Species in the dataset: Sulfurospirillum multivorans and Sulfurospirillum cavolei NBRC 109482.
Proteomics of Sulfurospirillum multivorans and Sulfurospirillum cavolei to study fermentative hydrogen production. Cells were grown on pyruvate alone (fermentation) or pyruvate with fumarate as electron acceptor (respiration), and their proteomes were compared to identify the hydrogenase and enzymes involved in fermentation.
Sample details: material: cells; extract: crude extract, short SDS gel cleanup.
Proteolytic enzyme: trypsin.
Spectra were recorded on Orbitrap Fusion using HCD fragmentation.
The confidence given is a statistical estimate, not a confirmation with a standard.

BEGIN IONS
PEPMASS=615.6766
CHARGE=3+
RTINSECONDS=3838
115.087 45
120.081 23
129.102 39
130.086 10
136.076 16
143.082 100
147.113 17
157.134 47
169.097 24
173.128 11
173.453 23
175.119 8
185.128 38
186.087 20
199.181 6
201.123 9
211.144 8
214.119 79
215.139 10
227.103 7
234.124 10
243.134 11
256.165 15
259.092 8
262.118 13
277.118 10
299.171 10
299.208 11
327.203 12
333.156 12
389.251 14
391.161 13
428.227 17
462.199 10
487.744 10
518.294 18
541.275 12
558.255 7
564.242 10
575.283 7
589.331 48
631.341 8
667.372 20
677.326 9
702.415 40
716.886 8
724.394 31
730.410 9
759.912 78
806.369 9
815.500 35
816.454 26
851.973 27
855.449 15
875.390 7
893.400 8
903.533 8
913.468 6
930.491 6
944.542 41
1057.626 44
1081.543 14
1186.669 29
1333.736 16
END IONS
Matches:
1) AAALANFELELLAENKK [very high]
Calculated mass: 1844.0044 Da
Precursor mass error: +2.0 ppm
Explained intensity: 78%
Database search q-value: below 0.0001
Source protein: Aspartate ammonia-lyase (aspA1, A0AA86API1)
Protein's organism: Sulfurospirillum multivorans
Order not fixed by the main ion series: N15-K16
Ions assigned: 115.087 [a(2)], 120.081 [immonium F], 129.102 [y(1)-H2O], 130.086 [y(1)-NH3], 143.082 [b(2)], 147.113 [y(1)], 157.134 [internal AL-CO], 185.128 [internal AL], 186.087 [internal AN], 214.119 [b(3)], 215.139 [internal EL-CO], 234.124 [internal NF-CO], 243.134 [internal EL], 256.165 [internal AAL], 262.118 [internal NF], 277.118 [internal FE], 299.171 [internal LAN], 299.208 [a(4)], 327.203 [b(4)], 333.156 [internal ANF], 389.251 [y(3)], 391.161 [internal NFE], 462.199 [internal ANFE], 518.294 [y(4)], 589.331 [y(5)], 667.372 [y(11) 2+], 702.415 [y(6)], 724.394 [y(12) 2+], 759.912 [y(13) 2+], 815.500 [y(7)], 816.454 [y(14) 2+], 851.973 [y(15) 2+], 944.542 [y(8)], 1057.626 [y(9)], 1186.669 [y(10)], 1333.736 [y(11)]